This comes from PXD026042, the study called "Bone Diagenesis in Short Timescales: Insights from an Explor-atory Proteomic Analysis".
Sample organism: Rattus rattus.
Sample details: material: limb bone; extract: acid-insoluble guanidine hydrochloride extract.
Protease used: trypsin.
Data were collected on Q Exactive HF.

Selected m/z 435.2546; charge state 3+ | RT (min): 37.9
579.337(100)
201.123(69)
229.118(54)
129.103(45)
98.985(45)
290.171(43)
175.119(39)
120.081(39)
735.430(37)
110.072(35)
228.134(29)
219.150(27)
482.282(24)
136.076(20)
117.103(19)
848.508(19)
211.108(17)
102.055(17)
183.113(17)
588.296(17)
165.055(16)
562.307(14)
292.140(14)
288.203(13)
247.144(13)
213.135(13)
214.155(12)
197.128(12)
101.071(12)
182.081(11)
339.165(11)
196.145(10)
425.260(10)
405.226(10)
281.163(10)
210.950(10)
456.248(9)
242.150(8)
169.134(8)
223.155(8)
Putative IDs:
- VEVQIGVPGHLR (99%)
Modifications: none
Chemical formula: C58H98N18O16
Calculated mass: 1302.7408 Da
Precursor mass error: +0.9 ppm
Matched intensity: 66%
From protein: Lysyl oxidase homolog (Loxl3, A0ABK0KZT2)
Residues whose order the peaks leave open: V1-E2, V3-Q4, G6-V7
Matched peaks: Q immonium (101.071), E immonium (102.055), H immonium (110.072), internal-VP-CO (169.134), y1 (175.119), internal-VP (197.128), a2 (201.123), b2-H2O (211.108), y3(2+) (213.135), internal-QI-CO (214.155), internal-VQ (228.134), b2 (229.118), internal-QI (242.150), y2 (288.203), y5(2+) (290.171), internal-PGH (292.140), internal-PGHL (405.226), y3 (425.260), b4 (456.248), y4 (482.282), y5-NH3 (562.307), y5 (579.337), y7 (735.430), y8 (848.508)